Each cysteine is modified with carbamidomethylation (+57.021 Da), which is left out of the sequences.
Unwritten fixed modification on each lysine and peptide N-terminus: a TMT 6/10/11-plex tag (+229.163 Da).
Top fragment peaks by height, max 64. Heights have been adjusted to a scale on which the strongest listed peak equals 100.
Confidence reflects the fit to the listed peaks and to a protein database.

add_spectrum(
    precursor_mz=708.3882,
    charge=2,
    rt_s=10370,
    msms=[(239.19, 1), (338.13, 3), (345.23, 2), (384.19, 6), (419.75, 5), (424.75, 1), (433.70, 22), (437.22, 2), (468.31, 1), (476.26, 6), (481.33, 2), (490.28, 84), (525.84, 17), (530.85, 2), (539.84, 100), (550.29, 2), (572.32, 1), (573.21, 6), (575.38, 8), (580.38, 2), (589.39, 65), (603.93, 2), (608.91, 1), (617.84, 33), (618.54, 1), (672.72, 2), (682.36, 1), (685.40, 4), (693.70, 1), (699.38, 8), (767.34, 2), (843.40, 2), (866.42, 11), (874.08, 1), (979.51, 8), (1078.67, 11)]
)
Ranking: {"DLDHGVLVVGY": "99%"}
Chemical formula: C62[13C]4H103N14[15N]O19 | Backbone bonds with an ion: 7 of 10 | Protein: Procathepsin L (Ctsl, P07154) | Residues: 273-283 | Species: Rattus norvegicus
Peak annotations: y3 +VGY 338.13, y4 +V 437.22, y5 +L 550.29, b3 +DLD 573.21, b5 +HG 767.34, b5²⁺ 384.19, b6 +V 866.42, b6²⁺ 433.70, b7 +L 979.51, b7²⁺ 490.28, b8 +V 1078.67, b8²⁺ 539.84, b9²⁺ +V 589.39, b10²⁺ +G 617.84, b8-H2O²⁺ 530.85, b9-H2O²⁺ 580.38, parent-H2O²⁺ 699.38

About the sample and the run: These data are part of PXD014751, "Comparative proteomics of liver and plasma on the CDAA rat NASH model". Biological source: Rattus norvegicus. The sample: strain: Han Wistar (RjHan:WI); time: 12 weeks on diet; diet: CDAA and CSAA animals mixed in one TMT plex. Digested with trypsin. Acquired on Orbitrap Fusion Lumos with CID. Low-resolution MS/MS; allow 0.5 m/z on fragment masses.